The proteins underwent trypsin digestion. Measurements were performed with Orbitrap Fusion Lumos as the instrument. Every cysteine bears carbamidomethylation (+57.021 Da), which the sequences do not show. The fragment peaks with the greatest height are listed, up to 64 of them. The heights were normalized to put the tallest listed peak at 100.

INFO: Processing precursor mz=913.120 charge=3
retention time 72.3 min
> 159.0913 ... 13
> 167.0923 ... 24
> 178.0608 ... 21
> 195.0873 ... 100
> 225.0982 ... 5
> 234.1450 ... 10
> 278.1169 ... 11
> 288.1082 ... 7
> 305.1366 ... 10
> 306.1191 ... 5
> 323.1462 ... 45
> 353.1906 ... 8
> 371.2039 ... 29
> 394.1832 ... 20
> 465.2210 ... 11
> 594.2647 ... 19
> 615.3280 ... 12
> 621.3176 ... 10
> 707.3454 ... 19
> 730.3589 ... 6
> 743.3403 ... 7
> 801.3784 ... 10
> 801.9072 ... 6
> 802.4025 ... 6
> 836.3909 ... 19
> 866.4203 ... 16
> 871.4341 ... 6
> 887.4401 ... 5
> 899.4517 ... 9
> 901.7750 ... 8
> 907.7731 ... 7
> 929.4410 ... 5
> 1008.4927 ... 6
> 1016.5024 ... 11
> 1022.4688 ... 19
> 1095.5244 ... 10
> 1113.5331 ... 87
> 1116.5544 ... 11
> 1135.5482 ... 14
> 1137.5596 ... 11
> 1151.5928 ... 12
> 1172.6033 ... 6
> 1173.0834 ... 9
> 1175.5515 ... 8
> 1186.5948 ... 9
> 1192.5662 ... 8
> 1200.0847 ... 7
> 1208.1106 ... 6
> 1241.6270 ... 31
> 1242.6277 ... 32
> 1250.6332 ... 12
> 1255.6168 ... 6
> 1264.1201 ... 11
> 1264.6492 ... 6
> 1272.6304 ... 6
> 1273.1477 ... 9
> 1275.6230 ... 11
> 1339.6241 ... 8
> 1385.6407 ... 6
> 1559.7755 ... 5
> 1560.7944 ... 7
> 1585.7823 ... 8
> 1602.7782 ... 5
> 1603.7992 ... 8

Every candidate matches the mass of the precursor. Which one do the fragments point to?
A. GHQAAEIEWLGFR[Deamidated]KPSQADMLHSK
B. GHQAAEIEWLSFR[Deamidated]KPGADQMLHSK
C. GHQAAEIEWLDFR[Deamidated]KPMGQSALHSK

Result: A, GHQAAEIEWLGFR[Deamidated]KPSQADMLHSK. Match counts for b and y ions: 21 for A, 17 for B and 15 for C.

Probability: 90%
Matched peaks: 195.09 [b2]; 1113.53 [y10]; 323.15 [b3]; 1242.63 [y11 13C]; 1241.63 [y11]; 371.20 [y3]; 167.09 [a2]; 394.18 [b4]; 1022.47 [b9]; 836.39 [b8]; 594.26 [b6]; 707.35 [b7]; 1135.55 [b10]; 159.09 [imm W]; 615.33 [y5]; 465.22 [b5]; 1095.52 [y10-H2O]; 234.15 [y2]; 305.14 [b3-H2O]; 621.32 [y11++]; 1175.55 [b11-NH3]; 1192.57 [b11]; 353.19 [y3-H2O]; 1585.78 [y14-NH3]; 730.36 [y6]; 802.40 [y14++ 13C]; 1208.11 [y21++]; 801.91 [y14++]; 1172.60 [y20++]; 929.44 [y8]; 225.10 [internal HS]; 306.12 [b3-NH3]